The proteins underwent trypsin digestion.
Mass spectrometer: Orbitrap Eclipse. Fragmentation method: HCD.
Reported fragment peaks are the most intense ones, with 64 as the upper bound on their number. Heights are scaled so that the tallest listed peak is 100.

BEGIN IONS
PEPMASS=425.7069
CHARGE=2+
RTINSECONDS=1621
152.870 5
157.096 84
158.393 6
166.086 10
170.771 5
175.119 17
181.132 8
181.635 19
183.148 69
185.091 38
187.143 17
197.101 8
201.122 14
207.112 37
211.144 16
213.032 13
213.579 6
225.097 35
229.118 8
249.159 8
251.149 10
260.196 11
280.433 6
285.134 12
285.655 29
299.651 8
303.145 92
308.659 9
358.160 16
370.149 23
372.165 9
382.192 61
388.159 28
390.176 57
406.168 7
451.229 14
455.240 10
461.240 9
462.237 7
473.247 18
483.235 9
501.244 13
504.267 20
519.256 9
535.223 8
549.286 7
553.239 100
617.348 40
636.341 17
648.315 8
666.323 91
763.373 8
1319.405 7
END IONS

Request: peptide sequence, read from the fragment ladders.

A neutral mass of 849.399 Da follows from the precursor at m/z 425.7069 with charge 2+.

y series, C-terminal end first, starting from the mass of water plus a proton (19.018):
y1 166.086: +147.068 = F
y2 303.145: +137.059 = H
y3 390.176: +87.031 = S
y4 553.239: +163.063 = Y
y5 666.323: +113.084 = L/I
y6 763.373: +97.050 = P
Final y -> MH+: 87.03 = S

The b series goes from the N-terminus, and its starting value is a proton (1.007):
b2 185.091: +184.084 = a gap (could be P + S, in either order)
b4 461.240: +276.149 = a gap (could be L/I + Y, in either order)
MH+ minus water minus the last b ion: 371.16 = a stretch that the mass alone does not identify

Peptide match SPIYSHF; calc. mass 849.402 Da. Note that the steps do not separate L from I.

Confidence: 0.99
Peak identities:
y1	166.09
y2	303.15
y3	390.18
y4	553.24
y5	666.32
y6	763.37
y6++	382.19
b2	185.09
b4	461.24
y2-H2O	285.13
y3-H2O	372.17
y5-H2O	648.32
a2	157.10
PI-CO internal	183.15
SH-CO internal	197.10
PI internal	211.14
SH internal	225.10
YSH-H2O internal	370.15
YSH internal	388.16
IYSH internal	501.24